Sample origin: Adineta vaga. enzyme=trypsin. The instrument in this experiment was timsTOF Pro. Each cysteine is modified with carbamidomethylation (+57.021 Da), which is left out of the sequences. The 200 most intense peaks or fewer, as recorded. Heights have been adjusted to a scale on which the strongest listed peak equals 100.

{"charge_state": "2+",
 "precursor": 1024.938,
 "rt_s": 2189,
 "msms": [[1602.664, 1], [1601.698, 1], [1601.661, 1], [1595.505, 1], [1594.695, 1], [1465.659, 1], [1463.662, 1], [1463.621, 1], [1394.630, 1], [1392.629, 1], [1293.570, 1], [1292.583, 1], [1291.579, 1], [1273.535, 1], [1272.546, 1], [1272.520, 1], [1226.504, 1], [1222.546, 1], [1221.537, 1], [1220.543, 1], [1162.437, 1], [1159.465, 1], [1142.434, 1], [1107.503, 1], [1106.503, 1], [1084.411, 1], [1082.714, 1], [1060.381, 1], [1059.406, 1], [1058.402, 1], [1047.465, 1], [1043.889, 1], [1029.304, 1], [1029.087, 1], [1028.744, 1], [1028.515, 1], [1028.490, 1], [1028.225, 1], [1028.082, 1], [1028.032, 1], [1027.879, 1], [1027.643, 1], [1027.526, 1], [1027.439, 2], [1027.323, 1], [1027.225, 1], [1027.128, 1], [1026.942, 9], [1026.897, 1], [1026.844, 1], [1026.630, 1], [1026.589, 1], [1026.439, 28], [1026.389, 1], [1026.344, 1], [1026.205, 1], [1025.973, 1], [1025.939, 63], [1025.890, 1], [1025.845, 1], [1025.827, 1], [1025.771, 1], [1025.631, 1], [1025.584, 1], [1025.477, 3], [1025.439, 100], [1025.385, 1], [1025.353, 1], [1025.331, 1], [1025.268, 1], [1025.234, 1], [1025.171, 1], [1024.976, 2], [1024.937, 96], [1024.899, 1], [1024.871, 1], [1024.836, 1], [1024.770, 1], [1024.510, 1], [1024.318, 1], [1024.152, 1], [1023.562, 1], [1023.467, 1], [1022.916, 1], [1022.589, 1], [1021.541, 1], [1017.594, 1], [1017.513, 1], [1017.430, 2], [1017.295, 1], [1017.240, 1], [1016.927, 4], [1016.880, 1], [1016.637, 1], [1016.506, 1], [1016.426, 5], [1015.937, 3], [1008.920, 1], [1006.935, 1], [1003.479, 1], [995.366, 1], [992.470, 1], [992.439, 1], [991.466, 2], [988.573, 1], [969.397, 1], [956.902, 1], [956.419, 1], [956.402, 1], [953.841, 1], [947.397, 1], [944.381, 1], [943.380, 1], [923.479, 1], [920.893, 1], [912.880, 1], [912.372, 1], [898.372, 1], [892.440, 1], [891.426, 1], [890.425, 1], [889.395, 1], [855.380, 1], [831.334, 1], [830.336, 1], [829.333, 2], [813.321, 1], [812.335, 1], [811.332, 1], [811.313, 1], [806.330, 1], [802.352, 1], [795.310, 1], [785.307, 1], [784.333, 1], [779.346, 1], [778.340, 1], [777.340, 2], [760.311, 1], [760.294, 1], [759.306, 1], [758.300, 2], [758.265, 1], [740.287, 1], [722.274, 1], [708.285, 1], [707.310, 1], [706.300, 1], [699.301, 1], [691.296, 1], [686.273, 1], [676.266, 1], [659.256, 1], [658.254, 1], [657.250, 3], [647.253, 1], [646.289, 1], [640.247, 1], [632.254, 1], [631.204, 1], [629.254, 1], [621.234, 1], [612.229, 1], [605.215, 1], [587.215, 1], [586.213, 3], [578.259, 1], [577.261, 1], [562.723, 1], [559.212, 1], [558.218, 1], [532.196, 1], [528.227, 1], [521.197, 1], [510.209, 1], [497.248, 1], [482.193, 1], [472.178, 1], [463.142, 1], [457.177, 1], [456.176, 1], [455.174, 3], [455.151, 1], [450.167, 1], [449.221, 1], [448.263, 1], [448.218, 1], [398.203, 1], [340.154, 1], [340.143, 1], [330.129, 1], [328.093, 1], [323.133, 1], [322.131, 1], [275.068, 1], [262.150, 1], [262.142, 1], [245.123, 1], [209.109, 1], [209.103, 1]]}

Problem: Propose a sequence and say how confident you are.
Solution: HAMDMATANDTIAEEGESR (99%)

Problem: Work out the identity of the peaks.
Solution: 209.103 is b2, 245.123 is y2-NH3, 262.150 is y2, 322.131 is b3-H2O, 323.133 is b3-H2O 13C, 330.129 is int. AEE, 340.143 is b3, 448.218 is y4, 449.221 is y4 13C, 455.174 is b4, 456.176 is b4 13C, 521.197 is b10-NH3^2+, 558.218 is a5, 577.261 is y5, 586.213 is b5, 587.215 is b5 13C, 629.254 is a6, 646.289 is y12^2+, 657.250 is b6, 658.254 is b6 13C, 659.256 is b6 13C2, 706.300 is y6, 707.310 is y6 13C, 740.287 is b7-H2O, 758.300 is b7, 759.306 is b7 13C, 760.311 is b7 13C2, 777.340 is y7, 778.340 is y7 13C, 779.346 is y7 13C2, 811.313 is b8-H2O, 829.333 is b8, 830.336 is b8 13C, 855.380 is y16^2+, 890.425 is y8, 891.426 is y8 13C, 912.372 is y17-NH3^2+, 912.880 is y17-NH3^2+ 13C, 920.893 is y17^2+, 943.380 is b9, 944.381 is b9 13C, 947.397 is y18-H2O^2+, 956.402 is y18^2+, 956.902 is y18^2+ 13C, 991.466 is y9, 992.470 is y9 13C, 1015.937 is parent-H2O^2+, 1016.426 is parent-NH3^2+, 1024.937 is parent^2+, 1058.402 is b10, 1059.406 is b10 13C, 1106.503 is y10, 1107.503 is y10 13C, 1142.434 is b11-NH3, 1159.465 is b11, 1220.543 is y11, 1221.537 is y11 13C, 1222.546 is y11 13C2, 1272.546 is b12, 1291.579 is y12, 1292.583 is y12 13C, 1392.629 is y13, 1463.662 is y14, 1594.695 is y15, 1601.661 is b15, 1602.664 is b15 13C